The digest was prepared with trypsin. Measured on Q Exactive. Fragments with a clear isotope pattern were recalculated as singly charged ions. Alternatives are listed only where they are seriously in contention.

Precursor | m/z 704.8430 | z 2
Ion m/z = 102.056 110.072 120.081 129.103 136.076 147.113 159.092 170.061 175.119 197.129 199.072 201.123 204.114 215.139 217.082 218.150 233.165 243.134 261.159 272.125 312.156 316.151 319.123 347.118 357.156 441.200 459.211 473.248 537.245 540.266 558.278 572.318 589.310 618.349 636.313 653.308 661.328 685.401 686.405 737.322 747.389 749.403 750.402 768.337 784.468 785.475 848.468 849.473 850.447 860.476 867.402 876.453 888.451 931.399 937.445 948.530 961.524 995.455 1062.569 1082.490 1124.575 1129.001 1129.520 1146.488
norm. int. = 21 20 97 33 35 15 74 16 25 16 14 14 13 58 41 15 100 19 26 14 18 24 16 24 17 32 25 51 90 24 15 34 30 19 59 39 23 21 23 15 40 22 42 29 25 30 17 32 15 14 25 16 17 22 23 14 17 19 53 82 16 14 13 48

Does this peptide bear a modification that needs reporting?
Yes, specifically carbamidomethylation on C2.

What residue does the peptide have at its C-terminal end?
Lysine, written K.

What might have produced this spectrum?
WC[+57.0215]TTIEATVEAK, confident

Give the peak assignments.
102.056: Imm-E, 129.103: y(1)-18, 147.113: y(1), 159.092: Imm-W, 201.123: y(2)-17, 218.150: y(2), 319.123: a(2), 347.118: b(2), 618.349: y(6), 747.389: y(7), 860.476: y(8), 961.524: y(9), 1062.569: y(10)

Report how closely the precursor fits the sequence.
The mass error is +0.7 ppm, as the calculated m/z is 704.8425.

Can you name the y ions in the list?
y1, y2, y6, y7, y8, y9 and y10.

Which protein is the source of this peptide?
Small ribosomal subunit protein eS1 (Tb10.70.3360, Q38BK6), residues 119 to 130; the same sequence is also encoded elsewhere (other genes: 1).

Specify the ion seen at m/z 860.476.
That's y(8) at m/z 860.476, in other words the last 8 residues (IEATVEAK), charge 1+.